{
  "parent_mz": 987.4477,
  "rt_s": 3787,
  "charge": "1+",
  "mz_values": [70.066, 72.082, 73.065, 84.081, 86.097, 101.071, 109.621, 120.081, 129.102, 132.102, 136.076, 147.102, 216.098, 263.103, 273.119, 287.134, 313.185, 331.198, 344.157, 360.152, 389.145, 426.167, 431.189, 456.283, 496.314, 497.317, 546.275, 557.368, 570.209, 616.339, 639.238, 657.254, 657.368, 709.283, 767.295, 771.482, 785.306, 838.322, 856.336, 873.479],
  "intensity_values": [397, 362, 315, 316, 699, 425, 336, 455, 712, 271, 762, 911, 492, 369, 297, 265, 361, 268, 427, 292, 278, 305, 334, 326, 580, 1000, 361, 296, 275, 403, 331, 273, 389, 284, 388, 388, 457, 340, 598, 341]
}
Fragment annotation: {"y1 +I": 132.10, "y3 +QA": 331.20, "b2 +FD": 263.10, "b3 +Y": 426.17, "b5 +SG": 570.21, "b6 +S": 657.25, "b7 +Q": 785.31, "b8 +A": 856.34, "y3-H2O": 313.19, "b6-H2O": 639.24, "b7-H2O": 767.30, "b8-H2O": 838.32, "GSQ internal": 273.12, "SQA internal": 287.13, "GSQA internal": 344.16, "SGSQ internal": 360.15, "L/I immonium": 86.10, "Q immonium": 101.07, "F immonium": 120.08, "Y immonium": 136.08}
Rank 1: FDYSGSQAI
ID confidence: good, 90%
Alternative assignments: none
Modifications: none
Formula: C44H62N10O16
Theoretical neutral mass: 986.4345 Da
Precursor mass error: +6.0 ppm
Matched intensity: 47%
Backbone bonds with an ion: 6 of 8
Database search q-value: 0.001
Protein match: Multifunctional protein CAD (CAD, P27708)
Organism: Homo sapiens
Observed mass: 986.440 Da
Order taken from the database: F1-D2, S4-G5

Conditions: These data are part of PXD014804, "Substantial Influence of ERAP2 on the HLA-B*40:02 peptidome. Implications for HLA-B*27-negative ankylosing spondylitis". Sample organism: Homo sapiens. Experimental condition: strain: HMy2.C1R transfected with HLA-B*40:02; material: B lymphoblastoid cells; extract: HLA class I-bound peptides (W6/32 immunoaffinity, acid elution). Digestion enzyme: none used. Run on Q Exactive, fragmented with HCD.